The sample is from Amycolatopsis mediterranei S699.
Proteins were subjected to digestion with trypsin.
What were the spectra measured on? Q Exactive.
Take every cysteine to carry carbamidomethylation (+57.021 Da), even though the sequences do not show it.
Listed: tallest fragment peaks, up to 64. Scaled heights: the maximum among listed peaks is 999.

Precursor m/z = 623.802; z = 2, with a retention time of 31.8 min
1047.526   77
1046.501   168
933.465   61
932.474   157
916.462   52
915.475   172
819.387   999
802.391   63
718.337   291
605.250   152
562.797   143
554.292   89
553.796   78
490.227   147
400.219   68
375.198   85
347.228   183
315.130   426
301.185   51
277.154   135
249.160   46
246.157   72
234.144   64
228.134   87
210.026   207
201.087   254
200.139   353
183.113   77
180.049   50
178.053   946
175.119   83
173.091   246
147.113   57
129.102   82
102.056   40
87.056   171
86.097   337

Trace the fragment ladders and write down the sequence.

The neutral mass calculated from the precursor m/z 623.802 and charge 2+ is 1245.589 Da.

y ladder, read from the C-terminal end, beginning with water plus a proton (19.018):
y1 175.119: +156.101 = R
y2 246.157: +71.038 = A
y3 375.198: +129.041 = E
y4 490.227: +115.029 = D
y5 605.250: +115.023 = D
y6 718.337: +113.087 = L/I
y7 819.387: +101.050 = T
y8 932.474: +113.087 = L/I
y9 1046.501: +114.027 = N
From the final y ion to the whole peptide (MH+): 200.10 = tentatively A + E, order unknown

The b series is read from the N-terminus and starts from a proton (1.007):
b2 201.087: +200.080 = tentatively A + E, order unknown
b3 315.130: +114.043 = N

Result: [200.080]NLTLDDEAR, incomplete where a mass is shown. Read L as L or I.

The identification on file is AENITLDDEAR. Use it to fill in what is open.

200.080 = AE (calculated 200.080)
The peptide's calculated mass is 1245.584 Da.

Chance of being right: 0.99
Identified fragments: immonium L/I (86.097) | immonium N (87.056) | immonium E (102.056) | a2 (173.091) | y1 (175.119) | internal-NI-CO (200.139) | b2 (201.087) | internal-NI (228.134) | y2 (246.157) | b3 (315.130) | y3 (375.198) | y4 (490.227) | y5 (605.250) | y6 (718.337) | y7 (819.387) | y8 (932.474) | y9 (1046.501)